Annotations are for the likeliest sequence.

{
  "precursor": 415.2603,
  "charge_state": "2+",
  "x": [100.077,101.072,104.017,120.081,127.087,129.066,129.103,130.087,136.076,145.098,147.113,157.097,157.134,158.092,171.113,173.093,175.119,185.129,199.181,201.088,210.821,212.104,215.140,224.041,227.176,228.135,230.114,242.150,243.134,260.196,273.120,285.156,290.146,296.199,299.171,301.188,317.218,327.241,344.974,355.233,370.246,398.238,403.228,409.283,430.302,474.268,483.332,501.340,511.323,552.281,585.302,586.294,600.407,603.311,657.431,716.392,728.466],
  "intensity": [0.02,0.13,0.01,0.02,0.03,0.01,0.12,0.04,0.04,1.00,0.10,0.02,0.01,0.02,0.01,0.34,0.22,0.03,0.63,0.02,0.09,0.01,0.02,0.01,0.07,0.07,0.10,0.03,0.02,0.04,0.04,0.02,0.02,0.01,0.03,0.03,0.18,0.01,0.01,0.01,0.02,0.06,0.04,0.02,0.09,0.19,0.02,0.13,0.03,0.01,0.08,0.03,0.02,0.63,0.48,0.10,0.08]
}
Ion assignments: 147.113 y1 | 260.196 y2 | 317.218 y3 | 430.302 y4 | 501.340 y5 | 600.407 y6 | 657.431 y7 | 728.466 y8 | 173.093 b2 | 230.114 b3 | 129.103 y1-H2O | 130.087 y1-NH3 | 212.104 b3-H2O | 145.098 a2 | 101.072 internal-AG-CO | 129.066 internal-AG | 157.097 internal-GV | 157.134 internal-AL-CO | 171.113 internal-VA | 185.129 internal-AL | 228.135 internal-AGV | 242.150 internal-ALG | 299.171 internal-AGVA | 355.233 internal-ALGL
Suggested sequence: TAGVALGLK
Match probability: 50%
Other possibilities: TAGVALGIK - 50%
I/L variants: identical fragment masses.
Precursor neutral mass: 828.506 Da

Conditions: Species of origin: Bacillus subtilis subsp. subtilis str. 168. Recorded for this sample: strain: 168. Enzymatic digestion was performed using trypsin. Which instrument? Q Exactive.